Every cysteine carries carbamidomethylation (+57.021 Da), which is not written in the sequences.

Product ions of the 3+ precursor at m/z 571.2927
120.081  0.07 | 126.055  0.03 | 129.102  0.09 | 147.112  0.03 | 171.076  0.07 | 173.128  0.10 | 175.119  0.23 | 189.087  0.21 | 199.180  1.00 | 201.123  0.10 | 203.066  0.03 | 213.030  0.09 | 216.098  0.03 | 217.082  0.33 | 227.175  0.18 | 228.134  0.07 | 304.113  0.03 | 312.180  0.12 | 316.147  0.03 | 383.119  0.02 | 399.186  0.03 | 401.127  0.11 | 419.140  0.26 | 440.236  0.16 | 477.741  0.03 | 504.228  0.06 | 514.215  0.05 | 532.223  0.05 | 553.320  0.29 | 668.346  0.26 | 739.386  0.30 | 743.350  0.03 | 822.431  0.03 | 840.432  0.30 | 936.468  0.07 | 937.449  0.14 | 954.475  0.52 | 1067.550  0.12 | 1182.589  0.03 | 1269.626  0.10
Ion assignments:
* 199.180 = a2
* 954.475 = y8
* 217.082 = internal SE
* 739.386 = y6
* 840.432 = y7
* 553.320 = y4
* 419.140 = internal SESD
* 668.346 = y5
* 175.119 = y1
* 189.087 = internal SE-CO
* 227.175 = b2
* 440.236 = y3
* 937.449 = y8-NH3
* 312.180 = y2
* 1067.550 = y9
* 1269.626 = y11
* 173.128 = internal IS-CO
* 201.123 = internal IS
* 936.468 = y8-H2O
* 228.134 = internal IN
* 216.098 = internal NT
* 743.350 = y13++
* 304.113 = internal SES
* 203.066 = internal SD
* 316.147 = internal SDI
* 477.741 = y8++
* 1182.589 = y10
Best hit: LISESDINTADIQHR (99%)
Modifications: none
Calculated mass: 1710.8537 Da
Error: +1.5 ppm
Bonds covered: 12 of 14
Neutral mass: 1710.856 Da
Order taken from the database: S3-E4

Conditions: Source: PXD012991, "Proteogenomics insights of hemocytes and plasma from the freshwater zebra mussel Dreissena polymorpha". The biological material was derived from Dreissena polymorpha. Proteogenomic study of zebra mussel hemolymph combining RNA-seq-derived protein databases with shotgun proteomics to discover immune proteins in hemocytes and plasma. Four hemolymph-derived protein samples were analysed. Protease used: trypsin. The data come from Q Exactive.